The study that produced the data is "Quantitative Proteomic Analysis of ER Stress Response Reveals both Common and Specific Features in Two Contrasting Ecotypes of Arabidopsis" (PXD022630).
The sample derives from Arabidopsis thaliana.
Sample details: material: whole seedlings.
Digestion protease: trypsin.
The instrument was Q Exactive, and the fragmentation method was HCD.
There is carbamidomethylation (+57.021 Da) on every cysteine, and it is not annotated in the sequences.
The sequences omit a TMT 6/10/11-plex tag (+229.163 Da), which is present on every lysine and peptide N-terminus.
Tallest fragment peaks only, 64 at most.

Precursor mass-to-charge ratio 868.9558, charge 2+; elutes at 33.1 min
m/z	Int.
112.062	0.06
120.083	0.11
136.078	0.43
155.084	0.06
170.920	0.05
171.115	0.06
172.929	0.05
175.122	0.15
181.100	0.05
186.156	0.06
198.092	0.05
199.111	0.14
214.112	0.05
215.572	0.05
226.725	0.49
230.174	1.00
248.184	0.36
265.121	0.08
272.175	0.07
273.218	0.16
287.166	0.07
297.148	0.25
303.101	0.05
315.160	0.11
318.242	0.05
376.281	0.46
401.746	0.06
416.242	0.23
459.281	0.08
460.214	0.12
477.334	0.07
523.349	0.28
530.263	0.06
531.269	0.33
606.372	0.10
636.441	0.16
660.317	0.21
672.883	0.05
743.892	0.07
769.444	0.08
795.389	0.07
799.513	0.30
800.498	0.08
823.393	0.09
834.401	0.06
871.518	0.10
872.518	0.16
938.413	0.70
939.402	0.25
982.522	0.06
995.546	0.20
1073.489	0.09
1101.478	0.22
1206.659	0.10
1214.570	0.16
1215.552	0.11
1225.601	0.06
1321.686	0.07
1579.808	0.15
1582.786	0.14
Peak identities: 376.281 y1, 523.349 y2, 636.441 y3, 799.513 y4, 1206.659 y7, 1321.686 y8, 416.242 b2, 531.269 b3, 660.317 b4, 823.393 b5, 938.413 b6, 1101.478 b7, 1214.570 b8, 273.218 a1, 795.389 a5, 1073.489 a7, 120.083 imm(F), 136.078 imm(Y), 230.174 whole tag, 939.402 b6 M+1
Peptide call: ADDEYDYLFK (99%)
Modifications: only the fixed ones | Monoisotopic mass: 1735.8711 Da | Mass error: +15.0 ppm | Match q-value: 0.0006 | Observed mass: 1735.897 Da | Residues the ladder does not order: A1-D2